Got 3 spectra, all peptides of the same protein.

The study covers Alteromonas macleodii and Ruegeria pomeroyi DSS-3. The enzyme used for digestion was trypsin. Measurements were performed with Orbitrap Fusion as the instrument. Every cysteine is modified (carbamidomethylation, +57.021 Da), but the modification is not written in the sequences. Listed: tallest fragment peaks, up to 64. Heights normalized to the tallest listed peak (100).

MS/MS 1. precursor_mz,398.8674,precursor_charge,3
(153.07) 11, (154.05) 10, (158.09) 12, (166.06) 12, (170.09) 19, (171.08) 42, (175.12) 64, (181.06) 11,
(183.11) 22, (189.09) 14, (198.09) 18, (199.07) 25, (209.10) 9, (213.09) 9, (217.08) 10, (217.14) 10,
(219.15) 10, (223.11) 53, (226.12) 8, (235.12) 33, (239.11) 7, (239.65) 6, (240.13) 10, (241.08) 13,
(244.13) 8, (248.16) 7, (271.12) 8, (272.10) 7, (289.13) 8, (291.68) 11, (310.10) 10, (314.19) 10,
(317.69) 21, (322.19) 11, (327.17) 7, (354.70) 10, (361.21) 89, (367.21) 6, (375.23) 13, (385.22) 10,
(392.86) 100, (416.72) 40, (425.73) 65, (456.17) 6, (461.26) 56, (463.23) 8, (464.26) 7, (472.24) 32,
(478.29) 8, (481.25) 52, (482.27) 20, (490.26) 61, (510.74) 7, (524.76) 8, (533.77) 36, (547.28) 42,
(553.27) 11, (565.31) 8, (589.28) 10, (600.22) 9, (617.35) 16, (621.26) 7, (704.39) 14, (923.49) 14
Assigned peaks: 175.12 [y1] | 478.29 [y3] | 239.65 [y3^2] | 317.69 [y5^2] | 361.21 [y6^2] | 425.73 [y7^2] | 490.26 [y8^2] | 533.77 [y9^2] | 510.74 [b9^2] | 158.09 [y1-17] | 314.19 [y2-17] | 461.26 [y3-17] | 617.35 [y5-17] | 704.39 [y6-17] | 416.72 [y7-18^2] | 481.25 [y8-18^2] | 524.76 [y9-18^2] | 198.09 [b2-18] | 199.07 [b2-17] | 456.17 [b4-18] | 600.22 [b6-18] | 392.86 [prec-18^3] | 189.09 [internal SE-28] | 217.08 [internal SE] | 226.12 [internal SGV-18] | 244.13 [internal SGV]
Top candidate: QSEESGVFRR (prob. 0.99)

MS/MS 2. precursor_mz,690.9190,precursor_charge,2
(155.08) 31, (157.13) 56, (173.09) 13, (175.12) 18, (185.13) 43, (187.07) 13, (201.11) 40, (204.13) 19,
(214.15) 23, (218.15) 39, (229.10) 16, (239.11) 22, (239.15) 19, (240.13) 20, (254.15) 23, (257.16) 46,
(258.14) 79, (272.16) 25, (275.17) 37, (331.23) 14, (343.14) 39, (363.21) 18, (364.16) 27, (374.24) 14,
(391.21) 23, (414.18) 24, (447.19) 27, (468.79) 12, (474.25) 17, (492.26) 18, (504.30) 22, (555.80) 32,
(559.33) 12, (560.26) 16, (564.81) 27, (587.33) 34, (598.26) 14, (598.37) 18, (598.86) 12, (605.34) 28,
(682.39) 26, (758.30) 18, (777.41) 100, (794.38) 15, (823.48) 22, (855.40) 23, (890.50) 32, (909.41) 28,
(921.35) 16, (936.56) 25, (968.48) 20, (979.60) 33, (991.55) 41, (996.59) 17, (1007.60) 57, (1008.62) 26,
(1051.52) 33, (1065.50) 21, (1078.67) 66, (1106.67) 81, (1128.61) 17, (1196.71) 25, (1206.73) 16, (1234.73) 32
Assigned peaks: 275.17 [y2] | 374.24 [y3] | 996.59 [y9] | 1196.71 [y11] | 598.86 [y11^2] | 185.13 [b2] | 272.16 [b3] | 598.37 [b6] | 936.56 [b9] | 468.79 [b9^2] | 1007.60 [b10] | 504.30 [b10^2] | 1106.67 [b11] | 1234.73 [b12] | 257.16 [y2-18] | 258.14 [y2-17] | 254.15 [b3-18] | 157.13 [a2] | 979.60 [a10] | 1078.67 [a11] | 1206.73 [a12]
Top candidate: ALSIGRPIQAVQK (prob. 0.99)
Looks chimeric with: GPVHTIPYGEIAK [z=2] - 155.08 [b2] | 218.15 [y2] | 331.23 [y3] | 391.21 [b4] | 492.26 [b5] | 605.34 [b6] | 777.41 [y7] | 890.50 [y8] | 991.55 [y9] | 1051.52 [b10] | 1128.61 [y10]

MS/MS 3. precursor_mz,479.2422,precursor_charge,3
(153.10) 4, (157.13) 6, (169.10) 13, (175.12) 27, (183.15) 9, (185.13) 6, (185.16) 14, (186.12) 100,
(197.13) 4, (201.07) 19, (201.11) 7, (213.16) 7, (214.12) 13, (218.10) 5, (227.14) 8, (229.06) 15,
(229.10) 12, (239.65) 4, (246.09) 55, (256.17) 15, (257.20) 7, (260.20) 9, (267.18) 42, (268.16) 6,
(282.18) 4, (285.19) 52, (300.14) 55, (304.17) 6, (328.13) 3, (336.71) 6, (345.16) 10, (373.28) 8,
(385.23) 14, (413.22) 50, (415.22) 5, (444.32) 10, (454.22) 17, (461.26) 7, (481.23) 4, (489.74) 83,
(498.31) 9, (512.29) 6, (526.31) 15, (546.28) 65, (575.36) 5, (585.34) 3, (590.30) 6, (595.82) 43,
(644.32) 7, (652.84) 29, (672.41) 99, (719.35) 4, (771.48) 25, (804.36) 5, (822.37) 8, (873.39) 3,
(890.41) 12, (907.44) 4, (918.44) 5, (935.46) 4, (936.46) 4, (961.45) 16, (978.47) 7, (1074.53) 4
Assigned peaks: 175.12 [y1] | 239.65 [y3^2] | 304.17 [y4^2] | 907.44 [y7] | 454.22 [y7^2] | 978.47 [y8] | 489.74 [y8^2] | 546.28 [y9^2] | 595.82 [y10^2] | 652.84 [y11^2] | 246.09 [b2] | 345.16 [b3] | 461.26 [y3-17] | 590.30 [y4-17] | 719.35 [y5-17] | 890.41 [y7-17] | 961.45 [y8-17] | 481.23 [y8-17^2] | 1074.53 [y9-17] | 644.32 [y11-17^2] | 229.06 [b2-17] | 328.13 [b3-17] | 218.10 [a2]
Top candidate: MNVIAGNEEFRR (prob. 0.99)
Looks chimeric with: GKVPMALLK [z=2] - 186.12 [b2] | 260.20 [y2] | 285.19 [b3] | 373.28 [y3] | 444.32 [y4] | 575.36 [y5] | 672.41 [y6] | 771.48 [y7]

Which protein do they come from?
Transcriptional regulator, LuxR family (SPOA0038, Q5LLJ9, Ruegeria pomeroyi).

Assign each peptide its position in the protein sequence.
ALSIGRPIQAVQK (172-184), MNVIAGNEEFRR (207-218), QSEESGVFRR (219-228).

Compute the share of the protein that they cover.
35 of 391 residues (9%).